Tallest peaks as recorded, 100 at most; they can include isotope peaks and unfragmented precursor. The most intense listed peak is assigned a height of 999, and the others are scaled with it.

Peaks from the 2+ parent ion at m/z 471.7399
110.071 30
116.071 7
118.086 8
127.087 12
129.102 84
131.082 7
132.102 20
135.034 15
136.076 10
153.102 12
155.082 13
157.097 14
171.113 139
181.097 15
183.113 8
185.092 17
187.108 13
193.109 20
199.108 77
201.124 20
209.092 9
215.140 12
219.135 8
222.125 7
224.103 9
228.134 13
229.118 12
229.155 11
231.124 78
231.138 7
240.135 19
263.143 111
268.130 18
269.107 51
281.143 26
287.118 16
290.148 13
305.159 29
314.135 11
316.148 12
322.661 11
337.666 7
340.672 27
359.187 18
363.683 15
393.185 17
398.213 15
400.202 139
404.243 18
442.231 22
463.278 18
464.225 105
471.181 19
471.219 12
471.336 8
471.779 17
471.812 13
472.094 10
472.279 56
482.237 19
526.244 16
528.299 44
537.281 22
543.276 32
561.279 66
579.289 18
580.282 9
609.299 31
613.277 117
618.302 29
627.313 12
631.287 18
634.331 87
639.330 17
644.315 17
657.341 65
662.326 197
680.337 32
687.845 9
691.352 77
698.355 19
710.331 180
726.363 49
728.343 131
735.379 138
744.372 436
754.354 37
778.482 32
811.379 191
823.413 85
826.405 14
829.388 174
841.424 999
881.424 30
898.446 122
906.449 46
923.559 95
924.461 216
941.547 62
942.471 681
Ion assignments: 132.102 (y1), 263.143 (y2), 400.202 (y3), 528.299 (y4), 657.341 (y5), 744.372 (y6), 841.424 (y7), 199.108 (b2), 543.276 (b5), 680.337 (b6), 340.672 (b6(2+)), 811.379 (b7), 639.330 (y5-H2O), 726.363 (y6-H2O), 363.683 (y6-H2O(2+)), 823.413 (y7-H2O), 181.097 (b2-H2O), 268.130 (b3-H2O), 662.326 (b6-H2O), 171.113 (a2), 942.471 (precursor), 157.097 (PS-CO internal), 185.092 (PS internal), 269.107 (HM internal), 314.135 (PSE internal), 442.231 (PSEK internal), 482.237 (SEKH internal), 526.244 (EKHM internal), 579.289 (PSEKH internal), 710.331 (PSEKHM internal), 110.071 (imm(H))
Top hit: TPSEKHML, 0.99
Chemical formula: C40H67N11O13S
Calculated monoisotopic mass: 941.4641 Da
Intensity explained: 60%
Order taken from the database: none

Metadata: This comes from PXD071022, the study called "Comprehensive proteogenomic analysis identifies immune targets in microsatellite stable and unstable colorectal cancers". Sample source (organism): Homo sapiens. The sample: material: primary tumor tissue (colon); clinical group: colorectal signet ring cell carcinoma; extract: HLA class I peptides (W6/32 immunoprecipitation). The spectra come from peptides that were not subjected to protease digestion. MS used: Orbitrap Ascend.